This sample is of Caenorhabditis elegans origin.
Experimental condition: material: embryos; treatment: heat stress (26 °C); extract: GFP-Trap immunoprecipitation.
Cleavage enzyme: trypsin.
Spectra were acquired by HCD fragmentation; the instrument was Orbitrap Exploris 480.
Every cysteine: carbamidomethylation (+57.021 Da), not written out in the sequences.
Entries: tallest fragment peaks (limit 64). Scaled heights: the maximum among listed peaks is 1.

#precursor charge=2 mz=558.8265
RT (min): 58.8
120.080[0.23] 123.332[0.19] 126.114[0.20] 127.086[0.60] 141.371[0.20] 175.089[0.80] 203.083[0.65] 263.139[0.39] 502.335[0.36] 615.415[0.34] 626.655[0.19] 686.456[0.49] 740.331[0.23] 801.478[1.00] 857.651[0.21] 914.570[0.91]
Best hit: AMLDALTLLR
Estimated confidence: 0.99
Mods: none
Elemental formula: C49H89N13O14S
Calculated monoisotopic mass: 1115.6373 Da
Protein's organism: Caenorhabditis elegans
Neutral mass: 1115.638 Da
Order taken from the database: A1-M2, T7-R10
Fragment assignments:
mz,ion
801.478,y_7
914.570,y_8
175.089,a_2
203.083,b_2
686.456,y_6
502.335,y_4
615.415,y_5